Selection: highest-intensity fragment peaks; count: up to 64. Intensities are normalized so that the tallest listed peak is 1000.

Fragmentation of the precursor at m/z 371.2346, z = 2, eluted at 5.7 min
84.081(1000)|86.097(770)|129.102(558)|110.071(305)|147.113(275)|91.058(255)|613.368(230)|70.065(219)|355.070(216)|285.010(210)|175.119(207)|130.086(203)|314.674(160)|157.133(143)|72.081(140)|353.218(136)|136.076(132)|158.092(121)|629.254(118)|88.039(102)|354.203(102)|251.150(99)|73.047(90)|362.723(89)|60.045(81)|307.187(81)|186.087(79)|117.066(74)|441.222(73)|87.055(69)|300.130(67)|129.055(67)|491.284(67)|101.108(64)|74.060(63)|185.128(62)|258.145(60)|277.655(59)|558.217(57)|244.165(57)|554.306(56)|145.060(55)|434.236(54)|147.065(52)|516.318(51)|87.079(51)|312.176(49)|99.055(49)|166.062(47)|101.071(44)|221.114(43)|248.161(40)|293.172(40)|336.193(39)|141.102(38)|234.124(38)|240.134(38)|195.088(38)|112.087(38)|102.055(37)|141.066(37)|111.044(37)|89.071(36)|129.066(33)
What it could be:
1. KPAAAGVK, probability 0.90
Modified residues: none
Chemical formula: C33H60N10O9
Calculated mass: 740.4545 Da
Precursor error: +0.2 ppm
Share of listed intensity explained: 37%
Backbone bonds with an ion: 3 of 7
Labelled peaks:
- y1+, 147.11
- y6+, 516.32
- y7+, 613.37
- y7++, 307.19
- y1-H2O+, 129.10
- y1-NH3+, 130.09
- b6-NH3++, 240.13
- a1+, 101.11
- precursor-NH3++, 362.72
- P immonium, 70.07
- V immonium, 72.08
- K-NH3 immonium, 84.08

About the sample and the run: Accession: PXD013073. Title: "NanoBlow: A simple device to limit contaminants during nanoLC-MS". This sample is of Mus musculus origin. Proteins were subjected to digestion with trypsin. Setup: Q Exactive, HCD.